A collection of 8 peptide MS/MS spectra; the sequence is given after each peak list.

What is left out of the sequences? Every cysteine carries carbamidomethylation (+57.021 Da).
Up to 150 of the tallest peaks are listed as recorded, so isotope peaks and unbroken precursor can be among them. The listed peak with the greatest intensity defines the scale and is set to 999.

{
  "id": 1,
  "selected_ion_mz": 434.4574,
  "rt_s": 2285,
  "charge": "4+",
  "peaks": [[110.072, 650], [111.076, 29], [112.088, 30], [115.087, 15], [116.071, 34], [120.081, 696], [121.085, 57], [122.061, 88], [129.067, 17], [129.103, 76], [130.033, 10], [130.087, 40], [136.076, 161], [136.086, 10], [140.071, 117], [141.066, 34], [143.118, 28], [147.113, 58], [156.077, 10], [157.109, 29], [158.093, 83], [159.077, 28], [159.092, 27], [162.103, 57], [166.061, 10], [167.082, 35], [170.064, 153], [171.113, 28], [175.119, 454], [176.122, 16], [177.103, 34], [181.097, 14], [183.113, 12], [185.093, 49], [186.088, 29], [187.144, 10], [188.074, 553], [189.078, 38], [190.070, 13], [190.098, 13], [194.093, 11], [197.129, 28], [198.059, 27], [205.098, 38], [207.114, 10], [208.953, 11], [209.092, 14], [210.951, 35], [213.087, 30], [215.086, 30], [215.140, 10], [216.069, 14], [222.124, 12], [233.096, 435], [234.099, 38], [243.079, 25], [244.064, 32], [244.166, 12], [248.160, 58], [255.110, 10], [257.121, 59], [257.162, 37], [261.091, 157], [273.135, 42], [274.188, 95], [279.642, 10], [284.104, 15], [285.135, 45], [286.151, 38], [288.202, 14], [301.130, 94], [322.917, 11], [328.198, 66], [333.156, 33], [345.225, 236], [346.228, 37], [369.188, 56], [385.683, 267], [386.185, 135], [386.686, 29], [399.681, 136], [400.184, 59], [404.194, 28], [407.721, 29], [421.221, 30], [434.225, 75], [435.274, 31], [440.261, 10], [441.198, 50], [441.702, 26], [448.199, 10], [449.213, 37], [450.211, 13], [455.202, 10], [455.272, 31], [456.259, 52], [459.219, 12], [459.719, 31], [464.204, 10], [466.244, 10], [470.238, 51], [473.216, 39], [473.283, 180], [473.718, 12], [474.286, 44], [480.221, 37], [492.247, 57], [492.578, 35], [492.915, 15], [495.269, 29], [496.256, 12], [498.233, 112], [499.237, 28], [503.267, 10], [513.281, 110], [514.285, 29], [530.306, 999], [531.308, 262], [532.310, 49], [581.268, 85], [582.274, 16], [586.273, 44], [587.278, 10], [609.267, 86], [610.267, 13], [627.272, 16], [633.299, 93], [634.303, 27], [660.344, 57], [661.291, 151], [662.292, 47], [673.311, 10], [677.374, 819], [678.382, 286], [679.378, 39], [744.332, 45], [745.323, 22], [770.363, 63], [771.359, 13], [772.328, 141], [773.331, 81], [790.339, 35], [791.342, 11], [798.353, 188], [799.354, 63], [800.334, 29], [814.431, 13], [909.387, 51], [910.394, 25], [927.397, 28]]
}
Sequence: MEPDREYHFGQAVR
Probability: 0.99
From protein: Complement factor H (CFH, P08603)
Assignments:
ion	m/z
immonium H	110.072
immonium H 13C	111.076
immonium R-NH3	112.088
immonium F	120.081
immonium F 13C	121.085
immonium Y	136.076
internal AV-CO	143.118
y1-H2O	157.109
y1-NH3	158.093
internal AV	171.113
y1	175.119
y1 13C	176.122
internal FG-CO	177.103
internal PD-CO	185.093
internal GQ	186.088
internal FG	205.098
internal PD	213.087
a2	233.096
a2 13C	234.099
b2-H2O	243.079
y2-NH3	257.162
b2	261.091
internal YH-CO	273.135
y2	274.188
internal HF	285.135
internal RE	286.151
internal YH	301.130
y3-NH3	328.198
internal FGQ	333.156
y3	345.225
y3 13C	346.228
internal PDR	369.188
internal FGQA	404.194
y7++	407.721
internal YHF	448.199
internal REY	449.213
y4-H2O	455.272
y4-NH3	456.259
b11+++	464.204
y4	473.283
y4 13C	474.286
y12+++	492.247
y12+++ 13C	492.578
y12+++ 13C2	492.915
internal EPDR	498.233
internal EPDR 13C	499.237
y5-NH3	513.281
y5-NH3 13C	514.285
y5	530.306
y5 13C	531.308
y5 13C2	532.310
internal REYH	586.273
internal REYH 13C	587.278
y6-NH3	660.344
y6	677.374
y6 13C	678.382
internal PDREYH	798.353
internal PDREYH 13C	799.354
y7	814.431

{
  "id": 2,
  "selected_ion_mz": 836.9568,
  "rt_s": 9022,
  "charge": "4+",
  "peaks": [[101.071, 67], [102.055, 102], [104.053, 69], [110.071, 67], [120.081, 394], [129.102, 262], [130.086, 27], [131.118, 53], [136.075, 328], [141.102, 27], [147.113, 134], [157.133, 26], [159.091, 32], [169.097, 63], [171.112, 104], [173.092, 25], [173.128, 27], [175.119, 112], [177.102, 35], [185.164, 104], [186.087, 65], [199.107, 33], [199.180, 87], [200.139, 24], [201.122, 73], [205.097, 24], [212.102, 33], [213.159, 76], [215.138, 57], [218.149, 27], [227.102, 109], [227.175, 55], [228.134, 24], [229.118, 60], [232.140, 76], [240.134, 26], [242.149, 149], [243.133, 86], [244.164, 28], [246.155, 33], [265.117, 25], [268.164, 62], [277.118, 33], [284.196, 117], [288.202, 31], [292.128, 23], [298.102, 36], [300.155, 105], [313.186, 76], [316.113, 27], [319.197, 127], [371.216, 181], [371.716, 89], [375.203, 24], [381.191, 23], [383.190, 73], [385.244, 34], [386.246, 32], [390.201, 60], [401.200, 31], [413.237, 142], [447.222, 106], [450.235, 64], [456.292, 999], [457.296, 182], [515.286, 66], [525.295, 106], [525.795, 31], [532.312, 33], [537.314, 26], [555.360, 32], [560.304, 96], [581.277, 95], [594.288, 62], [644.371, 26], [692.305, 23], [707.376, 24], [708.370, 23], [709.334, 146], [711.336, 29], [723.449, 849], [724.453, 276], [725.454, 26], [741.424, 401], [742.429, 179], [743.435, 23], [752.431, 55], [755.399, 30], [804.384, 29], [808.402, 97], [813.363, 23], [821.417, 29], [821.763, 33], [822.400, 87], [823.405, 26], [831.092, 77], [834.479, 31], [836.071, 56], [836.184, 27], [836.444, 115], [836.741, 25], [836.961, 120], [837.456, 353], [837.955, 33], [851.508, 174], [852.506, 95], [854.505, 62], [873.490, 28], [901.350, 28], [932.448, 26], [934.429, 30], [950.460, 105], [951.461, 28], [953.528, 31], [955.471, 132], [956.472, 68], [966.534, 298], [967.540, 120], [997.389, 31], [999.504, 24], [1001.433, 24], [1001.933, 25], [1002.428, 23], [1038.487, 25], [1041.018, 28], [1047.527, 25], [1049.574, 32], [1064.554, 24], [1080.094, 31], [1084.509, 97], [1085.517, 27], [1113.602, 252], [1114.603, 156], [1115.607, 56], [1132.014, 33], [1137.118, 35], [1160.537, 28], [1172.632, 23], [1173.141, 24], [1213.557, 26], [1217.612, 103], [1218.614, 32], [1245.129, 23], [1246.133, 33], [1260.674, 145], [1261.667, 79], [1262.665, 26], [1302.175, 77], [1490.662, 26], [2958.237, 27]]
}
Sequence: (+42.01)-RSIYFSSPKGHLTRLGLEFFDQPAVPLAR
Probability: 0.90
From protein: DNA-3-methyladenine glycosylase (MPG, P29372)
Assignments:
ion	m/z
immonium Q	101.071
immonium E	102.055
immonium H	110.071
immonium F	120.081
immonium Y	136.075
y1	175.119
y2	246.155
internal PAV	268.164
internal LGL	284.196
internal GLE	300.155
internal SPK	313.186
internal LEF	390.201
internal LGLE	413.237
internal GLEF	447.222
y4	456.292
y4 13C	457.296
y5	555.360
b12++	708.370
y7	723.449
y7 13C	724.453
y7 13C2	725.454
y8-NH3	834.479
y8	851.508
y8 13C	852.506
y9	966.534
y9 13C	967.540
y10	1113.602
y10 13C	1114.603
y10 13C2	1115.607
y11	1260.674
y11 13C	1261.667
y11 13C2	1262.665

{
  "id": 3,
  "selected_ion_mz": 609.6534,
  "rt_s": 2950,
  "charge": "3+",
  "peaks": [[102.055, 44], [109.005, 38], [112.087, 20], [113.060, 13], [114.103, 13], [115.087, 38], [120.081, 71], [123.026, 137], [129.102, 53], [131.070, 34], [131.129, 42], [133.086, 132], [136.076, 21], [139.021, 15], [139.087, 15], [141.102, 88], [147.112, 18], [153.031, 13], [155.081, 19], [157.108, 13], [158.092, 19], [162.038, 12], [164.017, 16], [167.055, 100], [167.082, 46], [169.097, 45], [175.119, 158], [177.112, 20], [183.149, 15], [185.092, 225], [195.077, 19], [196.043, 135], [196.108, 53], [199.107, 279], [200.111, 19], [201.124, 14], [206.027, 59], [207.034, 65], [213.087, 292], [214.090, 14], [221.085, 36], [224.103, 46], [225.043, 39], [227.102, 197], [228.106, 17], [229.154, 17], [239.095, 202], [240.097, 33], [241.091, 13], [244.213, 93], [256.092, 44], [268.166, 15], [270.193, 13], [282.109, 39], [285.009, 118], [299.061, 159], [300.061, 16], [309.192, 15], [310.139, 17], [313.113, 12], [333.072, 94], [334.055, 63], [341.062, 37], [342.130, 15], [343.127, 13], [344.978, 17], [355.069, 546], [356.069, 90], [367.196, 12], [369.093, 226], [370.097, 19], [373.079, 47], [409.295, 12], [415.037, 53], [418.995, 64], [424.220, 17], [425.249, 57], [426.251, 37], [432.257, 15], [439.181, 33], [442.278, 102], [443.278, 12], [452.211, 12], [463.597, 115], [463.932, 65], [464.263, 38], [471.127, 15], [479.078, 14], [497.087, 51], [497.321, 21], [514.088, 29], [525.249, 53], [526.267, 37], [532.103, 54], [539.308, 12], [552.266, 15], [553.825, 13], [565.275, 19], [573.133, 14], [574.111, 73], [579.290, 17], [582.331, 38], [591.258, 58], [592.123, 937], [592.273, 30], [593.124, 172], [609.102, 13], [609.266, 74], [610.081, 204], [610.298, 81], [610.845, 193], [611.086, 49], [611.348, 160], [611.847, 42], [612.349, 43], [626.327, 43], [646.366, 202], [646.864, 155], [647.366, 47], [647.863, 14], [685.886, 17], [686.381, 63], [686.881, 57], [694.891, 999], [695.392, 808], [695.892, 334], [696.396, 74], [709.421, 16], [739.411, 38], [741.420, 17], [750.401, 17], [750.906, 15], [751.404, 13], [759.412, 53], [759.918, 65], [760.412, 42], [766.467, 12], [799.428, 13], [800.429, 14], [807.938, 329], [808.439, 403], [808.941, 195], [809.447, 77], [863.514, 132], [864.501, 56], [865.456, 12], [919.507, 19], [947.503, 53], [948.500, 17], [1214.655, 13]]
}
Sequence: PDPEPAGGSRPGPAVPGLR
Probability: 0.99
From protein: CKLF-like MARVEL transmembrane domain-containing protein 3 (CMTM3, Q96MX0)
Assignments:
ion	m/z
immonium E	102.055
immonium R-NH3	112.087
y1-H2O	157.108
y1-NH3	158.092
y1	175.119
a2	185.092
b2-H2O	195.077
b2	213.087
b2 13C	214.090
internal PAV	268.166
y2-H2O	270.193
b3	310.139
internal DPE	342.130
y4-NH3	425.249
y9++	432.257
b4	439.181
y4	442.278
y4 13C	443.278
internal PEPAG	452.211
y11++	553.825
y12++	582.331
y14++	646.366
y14++ 13C	646.864
y14++ 13C2	647.366
y14++ 13C3	647.863
y15-H2O++	685.886
y15-NH3++	686.381
y15-NH3++ 13C	686.881
y15++	694.891
y15++ 13C	695.392
y15++ 13C2	695.892
y15++ 13C3	696.396
y16-H2O++	750.401
y16-H2O++ 13C	750.906
y16-H2O++ 13C2	751.404
y16++	759.412
y16++ 13C	759.918
y17-NH3++	799.428
y17++	807.938
y17++ 13C	808.439
y17++ 13C2	808.941
y17++ 13C3	809.447
y9	863.514
y18++	865.456

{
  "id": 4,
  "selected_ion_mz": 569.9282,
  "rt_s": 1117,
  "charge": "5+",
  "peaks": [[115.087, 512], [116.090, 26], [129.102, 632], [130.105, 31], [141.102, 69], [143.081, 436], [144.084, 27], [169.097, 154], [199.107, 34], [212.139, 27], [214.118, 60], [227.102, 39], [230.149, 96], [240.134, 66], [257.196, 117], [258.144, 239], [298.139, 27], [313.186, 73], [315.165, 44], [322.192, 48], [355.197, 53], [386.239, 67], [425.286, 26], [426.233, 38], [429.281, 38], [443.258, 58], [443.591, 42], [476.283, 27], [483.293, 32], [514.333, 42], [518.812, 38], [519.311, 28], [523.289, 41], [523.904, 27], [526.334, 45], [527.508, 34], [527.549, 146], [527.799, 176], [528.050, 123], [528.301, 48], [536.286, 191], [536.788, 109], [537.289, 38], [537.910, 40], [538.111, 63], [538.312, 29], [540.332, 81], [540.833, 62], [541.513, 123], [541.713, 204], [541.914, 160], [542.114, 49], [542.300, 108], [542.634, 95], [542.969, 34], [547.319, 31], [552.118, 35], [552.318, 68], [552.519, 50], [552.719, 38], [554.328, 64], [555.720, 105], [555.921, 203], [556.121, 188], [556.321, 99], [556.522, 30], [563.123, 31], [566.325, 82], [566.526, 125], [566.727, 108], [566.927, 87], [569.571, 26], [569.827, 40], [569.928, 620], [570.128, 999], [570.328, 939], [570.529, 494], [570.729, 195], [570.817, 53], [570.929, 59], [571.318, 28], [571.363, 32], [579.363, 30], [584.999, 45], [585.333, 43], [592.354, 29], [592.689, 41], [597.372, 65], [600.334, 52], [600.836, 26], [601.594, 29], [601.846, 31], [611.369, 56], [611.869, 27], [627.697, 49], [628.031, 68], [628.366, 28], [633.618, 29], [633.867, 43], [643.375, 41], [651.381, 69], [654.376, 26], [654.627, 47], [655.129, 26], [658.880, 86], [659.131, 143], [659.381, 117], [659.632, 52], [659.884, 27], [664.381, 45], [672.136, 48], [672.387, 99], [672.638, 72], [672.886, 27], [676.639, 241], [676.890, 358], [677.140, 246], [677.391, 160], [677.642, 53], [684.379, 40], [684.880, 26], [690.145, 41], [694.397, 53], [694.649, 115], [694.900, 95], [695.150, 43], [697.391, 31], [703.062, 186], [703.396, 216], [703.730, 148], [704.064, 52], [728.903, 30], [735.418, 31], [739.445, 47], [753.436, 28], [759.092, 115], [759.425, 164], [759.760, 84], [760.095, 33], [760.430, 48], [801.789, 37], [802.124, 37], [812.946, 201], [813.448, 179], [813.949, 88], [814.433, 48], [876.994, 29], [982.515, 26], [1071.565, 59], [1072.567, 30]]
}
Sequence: AAATKKPAPEKKPAEKKPTTEEKKPAA
Probability: 0.99
From protein: Large ribosomal subunit protein uL4 (RPL4, P36578)
Assignments:
ion	m/z
a2	115.087
a2 13C	116.090
b2	143.081
b2 13C	144.084
b3	214.118
y3-H2O	240.134
y3	258.144
internal APE	298.139
y6-H2O++	313.186
b4	315.165
y6++	322.192
internal PEK	355.197
y4	386.239
internal KKPA	425.286
b5-NH3	426.233
internal ATKK	429.281
b5	443.258
internal PEKK	483.293
y5	514.333
internal PAPEK	523.289
y10++	536.286
y10++ 13C	536.788
y10++ 13C2	537.289
b11-H2O++	538.312
y25^5	541.513
y25^5 13C	541.713
y25^5 13C2	541.914
y25^5 13C3	542.114
y15+++	542.300
y15+++ 13C	542.634
y15+++ 13C2	542.969
b11++	547.319
b6-NH3	554.328
y26^5	555.720
y26^5 13C	555.921
y26^5 13C2	556.121
y26^5 13C3	556.321
precursor-H2O^5	566.325
precursor-NH3^5	566.526
precursor-NH3^5 13C	566.727
precursor-NH3^5 13C2	566.927
precursor^5	569.928
precursor^5 13C	570.128
precursor^5 13C2	570.328
precursor^5 13C3	570.529
y16+++	584.999
y16+++ 13C	585.333
b17+++	592.354
b17+++ 13C	592.689
y11++	600.334
y11++ 13C	600.836
b12++	611.369
b12++ 13C	611.869
y17+++	627.697
y17+++ 13C	628.031
y17+++ 13C2	628.366
y6	643.375
b7-NH3	651.381
y12++	664.381
y19+++	703.062
y19+++ 13C	703.396
y19+++ 13C2	703.730
y19+++ 13C3	704.064
y13++	728.903
b8	739.445
y21+++	759.092
y21+++ 13C	759.425
y21+++ 13C2	759.760
y21+++ 13C3	760.095
y22+++	801.789
y22+++ 13C	802.124
y15++	812.946
y15++ 13C	813.448
y15++ 13C2	813.949
y16++	876.994
y10	1071.565
y10 13C	1072.567

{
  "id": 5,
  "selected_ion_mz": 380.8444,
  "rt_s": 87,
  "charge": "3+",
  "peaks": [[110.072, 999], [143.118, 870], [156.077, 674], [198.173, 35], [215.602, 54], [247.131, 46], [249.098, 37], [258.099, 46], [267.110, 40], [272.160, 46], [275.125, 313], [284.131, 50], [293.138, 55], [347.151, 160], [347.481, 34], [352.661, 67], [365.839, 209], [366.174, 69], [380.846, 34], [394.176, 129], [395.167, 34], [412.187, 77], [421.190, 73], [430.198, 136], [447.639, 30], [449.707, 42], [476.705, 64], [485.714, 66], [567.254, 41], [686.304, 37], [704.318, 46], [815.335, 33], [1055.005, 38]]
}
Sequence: (+42.01)-KHEHHHHH
Probability: 0.99
Assignments:
ion	m/z
immonium H	110.072
a1	143.118
y1	156.077
y3++	215.602
internal HE-H2O	249.098
internal HE	267.110
y2-H2O	275.125
y4++	284.131
y2	293.138
y5++	352.661
precursor+++	380.846
y3-H2O	412.187
y3	430.198
y7-H2O++	476.705
y7++	485.714
y4	567.254
y5	704.318

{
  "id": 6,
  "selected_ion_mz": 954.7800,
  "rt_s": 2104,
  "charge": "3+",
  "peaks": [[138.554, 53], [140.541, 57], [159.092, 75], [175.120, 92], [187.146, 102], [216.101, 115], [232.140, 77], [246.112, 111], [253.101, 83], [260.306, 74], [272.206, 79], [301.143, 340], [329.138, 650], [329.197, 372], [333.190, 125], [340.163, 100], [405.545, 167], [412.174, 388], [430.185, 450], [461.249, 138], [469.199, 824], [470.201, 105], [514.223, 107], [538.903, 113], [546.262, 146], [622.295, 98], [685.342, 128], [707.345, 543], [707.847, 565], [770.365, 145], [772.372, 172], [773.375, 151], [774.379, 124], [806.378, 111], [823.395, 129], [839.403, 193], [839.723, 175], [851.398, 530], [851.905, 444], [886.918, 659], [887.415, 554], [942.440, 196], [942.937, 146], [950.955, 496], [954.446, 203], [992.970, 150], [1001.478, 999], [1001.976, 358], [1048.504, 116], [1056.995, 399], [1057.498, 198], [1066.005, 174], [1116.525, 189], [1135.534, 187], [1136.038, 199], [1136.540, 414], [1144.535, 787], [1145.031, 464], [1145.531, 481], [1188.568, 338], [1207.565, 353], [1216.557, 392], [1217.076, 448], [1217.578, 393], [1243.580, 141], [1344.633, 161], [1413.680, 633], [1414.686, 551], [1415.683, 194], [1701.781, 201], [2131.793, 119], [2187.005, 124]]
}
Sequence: ETVTGSGTQTQAGATQTVEQDSSHQTGR
Probability: 0.99
From protein: Cornulin (CRNN, Q9UBG3)
Assignments:
ion	m/z
y1	175.120
y2	232.140
internal TGS	246.112
y3	333.190
y4	461.249
y11++	622.295
y6	685.342
y7	772.372
y7 13C	773.375
y7 13C2	774.379
y16++	851.398
y16++ 13C	851.905
y17++	886.918
y17++ 13C	887.415
y18-NH3++	942.440
y18-NH3++ 13C	942.937
y18++	950.955
y19-NH3++	992.970
y19++	1001.478
y19++ 13C	1001.976
y20-NH3++	1056.995
y20-NH3++ 13C	1057.498
y22-H2O++	1135.534
y22-H2O++ 13C	1136.038
y22-H2O++ 13C2	1136.540
y22++	1144.535
y22++ 13C	1145.031
y22++ 13C2	1145.531
y24-H2O++	1207.565
y24++	1216.557
y11	1243.580
y12	1344.633
y16	1701.781

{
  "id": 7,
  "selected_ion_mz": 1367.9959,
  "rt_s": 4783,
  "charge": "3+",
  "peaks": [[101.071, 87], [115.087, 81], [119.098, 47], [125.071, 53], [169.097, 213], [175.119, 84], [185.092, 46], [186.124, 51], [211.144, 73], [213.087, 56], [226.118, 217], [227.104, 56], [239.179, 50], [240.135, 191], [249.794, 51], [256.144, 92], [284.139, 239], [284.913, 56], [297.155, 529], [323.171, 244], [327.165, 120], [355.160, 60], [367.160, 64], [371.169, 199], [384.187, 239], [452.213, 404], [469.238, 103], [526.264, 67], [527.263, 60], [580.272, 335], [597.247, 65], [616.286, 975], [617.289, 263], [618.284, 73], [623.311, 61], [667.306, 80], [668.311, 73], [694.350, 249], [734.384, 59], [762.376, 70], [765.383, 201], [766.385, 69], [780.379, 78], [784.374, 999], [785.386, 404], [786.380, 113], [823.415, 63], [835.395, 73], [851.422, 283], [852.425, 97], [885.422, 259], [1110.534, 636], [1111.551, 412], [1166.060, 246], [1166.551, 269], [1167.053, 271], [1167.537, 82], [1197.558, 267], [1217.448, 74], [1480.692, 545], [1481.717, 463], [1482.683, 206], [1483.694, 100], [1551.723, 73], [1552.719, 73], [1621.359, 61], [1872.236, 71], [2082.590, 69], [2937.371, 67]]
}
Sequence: AAPAQSPAAPDPEASPLAEPPQEQSLAPWSPQTPAPPCSR
Probability: 0.90
From protein: Serine beta-lactamase-like protein LACTB, mitochondrial (LACTB, P83111)
Assignments:
ion	m/z
immonium Q	101.071
a2	115.087
b2-H2O	125.071
internal AP	169.097
y1	175.119
internal SP	185.092
internal PL	211.144
internal PD	213.087
internal PQ	226.118
internal PE	227.104
b3	240.135
internal PW-CO	256.144
internal PW	284.139
internal PAQ	297.155
internal PPQ	323.171
internal PQT	327.165
internal PQE	355.160
internal PWS	371.169
internal PAQS	384.187
internal EPPQ	452.213
b6	526.264
internal PPQEQ	580.272
internal PDPEAS	597.247
y5	616.286
y5 13C	617.289
b7	623.311
internal PPQEQS	667.306
b8	694.350
b9	765.383
b9 13C	766.385
y7	784.374
y8	885.422
y10	1110.534
y21++	1166.060
y11	1197.558
y13	1480.692
y14	1551.723
y14 13C	1552.719

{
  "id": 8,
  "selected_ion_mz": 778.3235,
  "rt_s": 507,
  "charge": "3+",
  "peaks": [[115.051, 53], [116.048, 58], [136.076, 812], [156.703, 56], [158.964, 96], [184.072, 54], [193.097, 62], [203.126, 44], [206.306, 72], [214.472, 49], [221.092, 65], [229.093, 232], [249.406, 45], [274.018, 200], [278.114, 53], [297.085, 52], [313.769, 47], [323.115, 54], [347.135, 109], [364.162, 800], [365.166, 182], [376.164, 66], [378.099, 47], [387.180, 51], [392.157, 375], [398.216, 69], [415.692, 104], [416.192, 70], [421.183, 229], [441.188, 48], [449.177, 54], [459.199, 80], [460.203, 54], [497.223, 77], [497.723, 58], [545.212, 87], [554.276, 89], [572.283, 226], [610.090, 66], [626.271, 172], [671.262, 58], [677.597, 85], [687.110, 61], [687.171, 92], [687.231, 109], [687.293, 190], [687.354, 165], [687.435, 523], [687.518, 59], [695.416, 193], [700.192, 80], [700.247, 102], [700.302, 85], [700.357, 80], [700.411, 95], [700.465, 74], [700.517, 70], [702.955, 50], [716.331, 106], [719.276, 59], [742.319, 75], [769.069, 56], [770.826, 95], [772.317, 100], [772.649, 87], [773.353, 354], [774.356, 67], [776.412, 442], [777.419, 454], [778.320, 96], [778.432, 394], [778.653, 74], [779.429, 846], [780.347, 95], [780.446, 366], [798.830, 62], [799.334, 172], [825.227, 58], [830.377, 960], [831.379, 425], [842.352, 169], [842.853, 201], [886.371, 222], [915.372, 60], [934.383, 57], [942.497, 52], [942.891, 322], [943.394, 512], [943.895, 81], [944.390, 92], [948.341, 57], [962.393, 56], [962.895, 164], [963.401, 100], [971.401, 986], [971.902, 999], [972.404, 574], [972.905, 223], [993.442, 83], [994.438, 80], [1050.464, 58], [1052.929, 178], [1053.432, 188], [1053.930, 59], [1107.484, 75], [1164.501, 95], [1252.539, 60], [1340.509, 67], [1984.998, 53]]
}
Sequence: GGGGYGGGSSGGGSSSGGGYGGGSSSGGHK
Probability: 0.99
From protein: Keratin, type I cytoskeletal 10 (KRT10, P13645)
Assignments:
ion	m/z
b2	115.051
immonium Y	136.076
internal GY-CO	193.097
internal GY	221.092
b4	229.093
internal GGY	278.114
a5	364.162
a5 13C	365.166
y9++	387.180
b5	392.157
y4	398.216
y10++	415.692
y10++ 13C	416.192
a6	421.183
b6	449.177
y11++	497.223
y11++ 13C	497.723
b8-H2O	545.212
y6	572.283
y15++	626.271
y8	716.331
b10-H2O	719.276
precursor-H2O+++	772.317
precursor-H2O+++ 13C	772.649
y9	773.353
y9 13C	774.356
precursor+++	778.320
precursor+++ 13C	778.653
y20++	798.830
y10	830.377
y10 13C	831.379
y21++	842.352
y21++ 13C	842.853
y24-NH3++	934.383
y24++	942.891
y24++ 13C	943.394
y24++ 13C2	943.895
y24++ 13C3	944.390
y25-H2O++	962.393
y25-NH3++	962.895
y25-NH3++ 13C	963.401
y25++	971.401
y25++ 13C	971.902
y25++ 13C2	972.404
y25++ 13C3	972.905
y11	993.442
y11 13C	994.438
y12	1050.464
y26++	1052.929
y26++ 13C	1053.432
y26++ 13C2	1053.930
y13	1107.484
y14	1164.501
b19	1340.509

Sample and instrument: Sample source (organism): Homo sapiens. Dissociation method: HCD.